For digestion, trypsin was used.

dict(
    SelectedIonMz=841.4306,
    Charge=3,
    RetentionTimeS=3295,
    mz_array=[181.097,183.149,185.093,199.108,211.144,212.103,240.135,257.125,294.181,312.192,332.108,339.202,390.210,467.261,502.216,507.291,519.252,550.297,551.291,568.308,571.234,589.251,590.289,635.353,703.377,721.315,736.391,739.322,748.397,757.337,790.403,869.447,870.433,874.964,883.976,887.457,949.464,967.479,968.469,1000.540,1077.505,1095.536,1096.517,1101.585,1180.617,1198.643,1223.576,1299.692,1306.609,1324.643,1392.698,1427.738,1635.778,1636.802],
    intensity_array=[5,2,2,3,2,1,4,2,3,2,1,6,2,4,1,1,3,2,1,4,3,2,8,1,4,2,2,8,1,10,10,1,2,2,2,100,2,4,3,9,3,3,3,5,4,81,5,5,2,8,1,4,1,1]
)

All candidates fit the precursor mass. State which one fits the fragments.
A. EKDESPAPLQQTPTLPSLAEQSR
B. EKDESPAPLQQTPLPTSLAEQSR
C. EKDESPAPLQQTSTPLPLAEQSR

Best fit: A

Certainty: confident, 99%
Interpreted peaks: 390.210 [y3], 519.252 [y4], 590.289 [y5], 703.377 [y6], 790.403 [y7], 887.457 [y8], 1000.540 [y9], 1101.585 [y10], 551.291 [y10^2], 1198.643 [y11], 1299.692 [y12], 1427.738 [y13], 502.216 [b4], 589.251 [b5], 757.337 [b7], 967.479 [b9], 1095.536 [b10], 1223.576 [b11], 1324.643 [b12], 869.447 [y8-H2O], 870.433 [y8-NH3], 1180.617 [y11-H2O], 874.964 [y16-NH3^2], 240.135 [b2-H2O], 571.234 [b5-H2O], 739.322 [b7-H2O], 949.464 [b9-H2O], 1077.505 [b10-H2O], 1306.609 [b12-H2O], 181.097 [TP-H2O internal], 183.149 [PL-CO internal], 185.093 [SP internal], 199.108 [TP internal], 211.144 [PL internal], 257.125 [QQ internal], 294.181 [PTL-H2O internal], 312.192 [PTL internal], 332.108 [DES internal], 339.202 [PLQ internal], 467.261 [PLQQ internal], 507.291 [PAPLQ internal], 568.308 [PLQQT internal], 635.353 [PAPLQQ internal]